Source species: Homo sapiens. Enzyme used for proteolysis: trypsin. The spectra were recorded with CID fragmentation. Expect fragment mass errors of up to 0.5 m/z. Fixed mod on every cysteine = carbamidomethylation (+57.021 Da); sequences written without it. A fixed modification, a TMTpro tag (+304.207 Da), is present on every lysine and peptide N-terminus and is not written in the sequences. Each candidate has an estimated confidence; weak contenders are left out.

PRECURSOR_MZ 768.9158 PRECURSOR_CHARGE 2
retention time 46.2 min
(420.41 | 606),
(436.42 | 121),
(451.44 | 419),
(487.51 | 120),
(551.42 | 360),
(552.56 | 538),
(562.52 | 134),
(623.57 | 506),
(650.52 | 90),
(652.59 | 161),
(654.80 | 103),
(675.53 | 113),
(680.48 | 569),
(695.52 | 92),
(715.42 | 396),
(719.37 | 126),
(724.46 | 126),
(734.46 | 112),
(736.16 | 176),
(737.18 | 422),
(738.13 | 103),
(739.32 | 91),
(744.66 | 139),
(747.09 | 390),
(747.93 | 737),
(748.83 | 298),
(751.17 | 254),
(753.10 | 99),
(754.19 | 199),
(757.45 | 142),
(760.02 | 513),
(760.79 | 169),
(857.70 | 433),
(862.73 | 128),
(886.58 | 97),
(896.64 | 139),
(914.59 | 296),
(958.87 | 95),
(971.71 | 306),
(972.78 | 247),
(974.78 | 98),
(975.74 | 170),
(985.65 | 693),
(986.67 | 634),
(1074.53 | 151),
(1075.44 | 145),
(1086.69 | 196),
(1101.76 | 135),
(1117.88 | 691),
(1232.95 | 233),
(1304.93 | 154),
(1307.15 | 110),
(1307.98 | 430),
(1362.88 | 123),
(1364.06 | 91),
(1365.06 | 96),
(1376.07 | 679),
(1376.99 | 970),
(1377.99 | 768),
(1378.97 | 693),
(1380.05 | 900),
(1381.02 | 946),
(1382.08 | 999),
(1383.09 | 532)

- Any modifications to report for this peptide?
  None to report.

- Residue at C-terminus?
  It is lysine (K).

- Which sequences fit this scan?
  DMESFATK
Probability: 99%
Close rivals: -

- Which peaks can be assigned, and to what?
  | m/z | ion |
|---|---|
| 420.41 | b1 |
| 451.44 | y1 |
| 551.42 | b2 |
| 552.56 | y2 |
| 623.57 | y3 |
| 652.59 | a3 |
| 680.48 | b3 |
| 760.02 | parent-18^2+ |
| 857.70 | y5 |
| 886.58 | a5 |
| 896.64 | b5-18 |
| 914.59 | b5 |
| 985.65 | b6 |
| 986.67 | y6 |
| 1086.69 | b7 |
| 1117.88 | y7 |